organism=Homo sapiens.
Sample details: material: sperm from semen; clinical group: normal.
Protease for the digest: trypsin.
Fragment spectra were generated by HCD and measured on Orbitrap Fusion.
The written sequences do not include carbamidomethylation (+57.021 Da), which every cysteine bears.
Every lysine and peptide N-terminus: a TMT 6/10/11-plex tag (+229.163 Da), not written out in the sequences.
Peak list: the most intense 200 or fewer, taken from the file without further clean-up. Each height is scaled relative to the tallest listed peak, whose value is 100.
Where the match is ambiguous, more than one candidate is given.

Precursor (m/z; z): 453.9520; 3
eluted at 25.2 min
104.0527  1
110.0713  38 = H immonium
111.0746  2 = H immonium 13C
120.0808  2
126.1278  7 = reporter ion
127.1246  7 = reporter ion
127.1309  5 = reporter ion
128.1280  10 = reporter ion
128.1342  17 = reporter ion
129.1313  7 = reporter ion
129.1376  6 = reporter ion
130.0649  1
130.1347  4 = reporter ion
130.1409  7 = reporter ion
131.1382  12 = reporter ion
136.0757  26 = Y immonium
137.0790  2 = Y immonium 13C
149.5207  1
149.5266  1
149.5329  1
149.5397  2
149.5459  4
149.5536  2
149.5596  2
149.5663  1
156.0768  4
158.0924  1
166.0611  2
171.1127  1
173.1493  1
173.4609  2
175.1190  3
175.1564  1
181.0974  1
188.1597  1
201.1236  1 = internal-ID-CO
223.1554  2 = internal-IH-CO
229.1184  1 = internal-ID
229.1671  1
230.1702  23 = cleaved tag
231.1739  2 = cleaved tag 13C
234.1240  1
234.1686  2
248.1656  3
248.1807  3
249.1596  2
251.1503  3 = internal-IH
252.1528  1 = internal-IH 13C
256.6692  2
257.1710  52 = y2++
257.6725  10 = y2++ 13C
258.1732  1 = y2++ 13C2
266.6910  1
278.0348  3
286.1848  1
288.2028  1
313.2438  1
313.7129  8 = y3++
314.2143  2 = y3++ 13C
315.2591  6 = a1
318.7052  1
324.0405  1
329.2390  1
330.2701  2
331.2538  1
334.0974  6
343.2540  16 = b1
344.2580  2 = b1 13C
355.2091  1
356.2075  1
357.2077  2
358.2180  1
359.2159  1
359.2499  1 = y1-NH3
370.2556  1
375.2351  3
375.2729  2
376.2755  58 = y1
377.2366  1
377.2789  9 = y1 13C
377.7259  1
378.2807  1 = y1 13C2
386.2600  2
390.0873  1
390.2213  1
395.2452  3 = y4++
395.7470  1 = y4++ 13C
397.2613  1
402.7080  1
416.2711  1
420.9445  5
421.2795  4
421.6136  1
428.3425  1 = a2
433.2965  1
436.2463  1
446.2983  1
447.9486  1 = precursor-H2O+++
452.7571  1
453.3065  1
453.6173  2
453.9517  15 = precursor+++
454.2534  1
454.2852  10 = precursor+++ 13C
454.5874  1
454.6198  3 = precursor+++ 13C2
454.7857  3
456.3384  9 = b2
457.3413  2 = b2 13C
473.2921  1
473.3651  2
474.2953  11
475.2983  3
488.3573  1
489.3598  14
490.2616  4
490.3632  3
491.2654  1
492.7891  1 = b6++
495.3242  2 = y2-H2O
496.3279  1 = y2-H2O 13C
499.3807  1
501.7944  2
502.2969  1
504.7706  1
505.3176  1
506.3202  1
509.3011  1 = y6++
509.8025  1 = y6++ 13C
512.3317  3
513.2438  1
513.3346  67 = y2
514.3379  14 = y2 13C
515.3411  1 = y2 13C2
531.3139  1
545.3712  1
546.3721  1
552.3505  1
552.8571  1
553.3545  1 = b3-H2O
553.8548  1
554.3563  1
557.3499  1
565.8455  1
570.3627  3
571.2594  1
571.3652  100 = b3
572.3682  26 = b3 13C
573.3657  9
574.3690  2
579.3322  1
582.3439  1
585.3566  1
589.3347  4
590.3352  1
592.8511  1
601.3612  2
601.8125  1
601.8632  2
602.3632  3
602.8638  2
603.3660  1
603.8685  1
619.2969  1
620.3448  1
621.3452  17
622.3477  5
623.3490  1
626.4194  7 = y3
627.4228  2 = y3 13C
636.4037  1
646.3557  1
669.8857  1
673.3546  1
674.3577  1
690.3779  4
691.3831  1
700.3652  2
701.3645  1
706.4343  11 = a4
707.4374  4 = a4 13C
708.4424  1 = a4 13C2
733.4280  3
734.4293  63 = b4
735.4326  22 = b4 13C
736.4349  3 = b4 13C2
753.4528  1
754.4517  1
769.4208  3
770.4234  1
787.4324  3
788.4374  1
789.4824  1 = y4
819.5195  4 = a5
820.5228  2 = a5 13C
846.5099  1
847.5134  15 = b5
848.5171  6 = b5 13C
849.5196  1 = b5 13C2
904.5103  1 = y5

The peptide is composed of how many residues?
The peptide has 7 residues.

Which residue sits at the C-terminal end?
K (lysine).

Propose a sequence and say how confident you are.
LIDYIHK (prob. 99%)

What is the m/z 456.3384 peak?
It is b2 at m/z 456.3384: the first 2 residues (LI), charge 1+.